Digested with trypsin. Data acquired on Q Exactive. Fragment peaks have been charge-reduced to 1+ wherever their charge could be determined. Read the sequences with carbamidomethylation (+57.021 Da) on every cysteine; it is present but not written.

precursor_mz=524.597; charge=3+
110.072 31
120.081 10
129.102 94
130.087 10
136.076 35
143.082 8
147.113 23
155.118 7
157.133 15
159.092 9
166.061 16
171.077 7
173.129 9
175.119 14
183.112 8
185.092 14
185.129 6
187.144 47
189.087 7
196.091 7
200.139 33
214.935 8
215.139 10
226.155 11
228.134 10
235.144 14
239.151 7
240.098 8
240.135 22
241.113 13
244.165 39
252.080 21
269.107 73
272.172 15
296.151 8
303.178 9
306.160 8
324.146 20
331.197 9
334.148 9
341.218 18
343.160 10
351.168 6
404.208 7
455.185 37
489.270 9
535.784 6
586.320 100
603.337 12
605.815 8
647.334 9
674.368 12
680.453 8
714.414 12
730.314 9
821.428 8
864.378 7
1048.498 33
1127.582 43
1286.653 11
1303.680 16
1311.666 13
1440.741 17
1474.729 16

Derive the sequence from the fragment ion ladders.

Precursor m/z 524.597 at 3+ works out to 1570.769 Da neutral mass.

Series: y; read from: C-terminus; start: water plus a proton (19.018):
y1 147.113: +128.095 = K
y2 244.165: +97.052 = P
y3 331.197: +87.032 = S
y5 489.270: +158.073 = a gap that may be A + S, or G + T (this step gives no order)
y6 586.320: +97.050 = P
y7 714.414: +128.094 = K
y 1303.680: +589.266 = an open gap
y 1440.741: +137.061 = H
From the last y ion to the whole peptide (MH+): 131.04 = M

From a start of one proton (1.007), the b ions read from the N-terminal end:
b2 269.107: +268.100 = a gap that may be H + M (this step gives no order)
b3 455.185: +186.078 = W
b5 730.314: +275.129 = a gap that may be F + Q, or K + M(+15.99) (this step gives no order)

b 730.314 plus y 714.414 differs from the neutral mass plus two protons by 128.06 = Q

Result: MHW[275.129]QKP[158.073]SPK, incomplete where a mass is shown.

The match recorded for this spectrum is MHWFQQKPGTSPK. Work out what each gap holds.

The gap of 275.129 is FQ, calculated 275.127.
The gap of 158.073 is GT, calculated 158.069.
Calculated mass 1570.771 Da; observed 1570.769 Da.

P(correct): 99%
Peaks accounted for: {"586.320": "y6", "129.102": "y1-H2O", "269.107": "b2", "244.165": "y2", "455.185": "b3", "110.072": "immonium H", "147.113": "y1", "1440.741": "y12", "1303.680": "y11", "241.113": "a2", "714.414": "y7", "226.155": "y2-H2O", "1286.653": "y11-NH3", "130.087": "y1-NH3", "343.160": "internal PGTS", "120.081": "immonium F", "331.197": "y3", "730.314": "b5", "489.270": "y5", "159.092": "immonium W"}